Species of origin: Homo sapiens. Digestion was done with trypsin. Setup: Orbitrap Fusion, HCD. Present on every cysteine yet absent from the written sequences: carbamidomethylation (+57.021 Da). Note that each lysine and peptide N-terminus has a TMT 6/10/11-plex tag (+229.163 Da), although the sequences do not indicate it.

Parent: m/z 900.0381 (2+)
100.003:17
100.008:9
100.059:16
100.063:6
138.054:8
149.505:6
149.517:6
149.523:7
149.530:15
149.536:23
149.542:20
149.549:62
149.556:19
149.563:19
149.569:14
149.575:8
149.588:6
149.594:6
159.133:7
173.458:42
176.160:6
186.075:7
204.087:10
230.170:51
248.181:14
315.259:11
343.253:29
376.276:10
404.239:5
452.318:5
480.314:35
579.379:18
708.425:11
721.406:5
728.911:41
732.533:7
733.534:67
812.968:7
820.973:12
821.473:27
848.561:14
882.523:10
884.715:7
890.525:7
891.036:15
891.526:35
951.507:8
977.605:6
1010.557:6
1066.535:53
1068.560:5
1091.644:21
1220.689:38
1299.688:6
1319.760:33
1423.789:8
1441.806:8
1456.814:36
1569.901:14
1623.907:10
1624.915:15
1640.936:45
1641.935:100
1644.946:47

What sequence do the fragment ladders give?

Precursor at m/z 900.0381 and 2+, hence neutral mass 1798.062 Da.

y series, reading in from the C-terminus, initial value water plus a proton (19.018):
y1 376.276: +357.258 = K(+229.16)
y2 733.534: +357.258 = K(+229.16)
y3 848.561: +115.027 = D
y4 977.605: +129.044 = E
y5 1091.644: +114.039 = N
y6 1220.689: +129.045 = E
y7 1319.760: +99.071 = V
y8 1456.814: +137.054 = H
Mass difference, last y ion to MH+: 342.25 = L/I with the terminal +229.16

b ions: N-terminus first, starting mass one proton (1.007):
b1 343.253: +342.246 = L/I with the terminal +229.16
b2 480.314: +137.061 = H
b3 579.379: +99.065 = V
b4 708.425: +129.046 = E
b6 951.507: +243.082 = a gap consistent with D + Q, or E + N, or G + W
b7 1066.535: +115.028 = D
b8 1423.789: +357.254 = K(+229.16)
End of the b ladder to MH+ - H2O: 357.27 = K(+229.16)

Answer: the peptide is LHVENEDKK, with calculated mass 1798.056 Da. Note that the steps do not separate L from I.

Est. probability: 0.99
Interpreted peaks: whole tag = 230.170; a1 = 315.259; b1 = 343.253; y1 = 376.276; a2 = 452.318; b2 = 480.314; b3 = 579.379; b4 = 708.425; y8^2 = 728.911; y2 = 733.534; y3 = 848.561; parent-H2O^2 = 891.036; parent-NH3^2 = 891.526; b6 = 951.507; y4 = 977.605; b7 = 1066.535; y5 = 1091.644; y6 = 1220.689; y7 = 1319.760; b8 = 1423.789; y8 = 1456.814